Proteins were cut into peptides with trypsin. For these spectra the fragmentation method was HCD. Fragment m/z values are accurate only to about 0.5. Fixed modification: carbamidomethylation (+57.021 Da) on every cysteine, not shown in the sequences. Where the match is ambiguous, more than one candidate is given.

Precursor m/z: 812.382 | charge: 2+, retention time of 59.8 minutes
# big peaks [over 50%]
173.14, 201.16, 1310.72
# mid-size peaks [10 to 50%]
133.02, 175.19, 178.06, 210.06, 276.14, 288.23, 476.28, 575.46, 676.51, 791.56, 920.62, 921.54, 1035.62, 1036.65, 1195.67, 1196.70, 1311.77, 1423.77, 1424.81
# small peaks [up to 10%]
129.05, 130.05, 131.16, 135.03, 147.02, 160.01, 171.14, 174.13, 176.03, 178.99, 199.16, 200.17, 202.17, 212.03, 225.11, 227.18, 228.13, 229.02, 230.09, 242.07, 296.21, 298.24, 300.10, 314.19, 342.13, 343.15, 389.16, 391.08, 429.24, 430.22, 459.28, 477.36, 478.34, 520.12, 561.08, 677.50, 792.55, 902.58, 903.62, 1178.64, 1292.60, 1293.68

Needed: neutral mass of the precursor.
Multiplying (m/z − 1.00728) by 2 gives a neutral mass of 1622.749 Da.

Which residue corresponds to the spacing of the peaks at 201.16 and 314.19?
A residue mass of 113.08, that of leucine or isoleucine (L/I), matches the observed gap of 113.03.

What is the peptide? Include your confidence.
SLLDCDEDTVSTIR
Assignment confidence: 99%

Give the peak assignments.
{"173.14": "a2", "201.16": "b2", "1310.72": "y11", "1195.67": "y10", "676.51": "y6", "920.62": "y8", "1311.77": "y11 M+1", "476.28": "y4", "1035.62": "y9", "791.56": "y7", "1423.77": "y12", "175.19": "y1", "1196.70": "y10 M+1", "575.46": "y5", "921.54": "y8 M+1", "1036.65": "y9 M+1", "288.23": "y2", "1424.81": "y12 M+1", "902.58": "y8-H2O", "477.36": "y4 M+1", "792.55": "y7 M+1", "459.28": "y4-NH3", "677.50": "y6 M+1", "1293.68": "y11-NH3", "429.24": "b4", "1178.64": "y10-NH3", "1292.60": "y11-H2O", "314.19": "b3", "296.21": "b3-H2O"}

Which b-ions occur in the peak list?
b2, b3 and b4.